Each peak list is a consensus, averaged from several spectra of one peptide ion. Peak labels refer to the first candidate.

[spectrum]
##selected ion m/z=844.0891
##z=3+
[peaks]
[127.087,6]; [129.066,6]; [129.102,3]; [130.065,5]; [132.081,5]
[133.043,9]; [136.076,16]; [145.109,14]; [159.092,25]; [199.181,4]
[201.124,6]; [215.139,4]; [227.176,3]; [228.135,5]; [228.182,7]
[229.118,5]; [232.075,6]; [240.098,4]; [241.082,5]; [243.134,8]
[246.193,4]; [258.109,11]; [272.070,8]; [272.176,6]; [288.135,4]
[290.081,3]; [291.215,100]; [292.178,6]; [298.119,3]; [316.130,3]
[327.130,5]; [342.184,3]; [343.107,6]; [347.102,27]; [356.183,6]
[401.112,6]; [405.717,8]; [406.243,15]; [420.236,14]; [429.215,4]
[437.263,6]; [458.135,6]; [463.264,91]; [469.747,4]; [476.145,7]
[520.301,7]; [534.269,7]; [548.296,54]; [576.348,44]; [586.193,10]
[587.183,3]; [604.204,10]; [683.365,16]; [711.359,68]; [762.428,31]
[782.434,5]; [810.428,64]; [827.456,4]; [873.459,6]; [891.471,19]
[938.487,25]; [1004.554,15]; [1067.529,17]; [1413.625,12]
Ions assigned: 291.215 y1+ +K[+144.1021], 406.243 y2+ +D, 463.264 y3+ +G, 576.348 y4+ +I, 762.428 y5+ +W, 891.471 y6+ +E, 1004.554 y7+ +L, 292.178 b1+ +[+144.1021]-F, 420.236 b2+ +Q, 548.296 b3+ +Q, 711.359 b4+ +Y, 810.428 b5+ +V, 938.487 b6+ +Q, 1067.529 b7+ +E, 1413.625 b10+ +C[+57.0215]AD, 873.459 y6-H2O+, 520.301 a3+, 683.365 a4+, 782.434 a5+, 199.181 int IL-CO, 201.124 int DI-CO, 215.139 int LE-CO, 227.176 int IL, 228.135 int VQ, 229.118 int DI, 232.075 int C[+57.0215]A, 240.098 int QE-H2O, 243.134 int LE, 258.109 int QE, 272.070 int EC[+57.0215]-H2O, 288.135 int EW-CO, 290.081 int EC[+57.0215], 298.119 int EW-H2O, 316.130 int EW, 347.102 int C[+57.0215]AD, 429.215 int LEW, 476.145 int EC[+57.0215]AD, 133.043 Imm-C(cam), 136.076 Imm-Y, 159.092 Imm-W, 145.109 intact tag
Candidate peptides:
* [+144.1021]-FQQYVQEC[+57.0215]ADILEWIGDK[+144.1021] - confident
PTMs: an iTRAQ 4-plex tag on the N-terminus, carbamidomethylation on C8 and an iTRAQ 4-plex tag on K18; Chemical formula: C109[13C]6H172N26[15N]2O34S; Calculated monoisotopic mass: 2529.2453 Da; Order taken from the database: C8-D10

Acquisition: The specimen is from Plasmodium falciparum. Tandem mass spectra were obtained by HCD.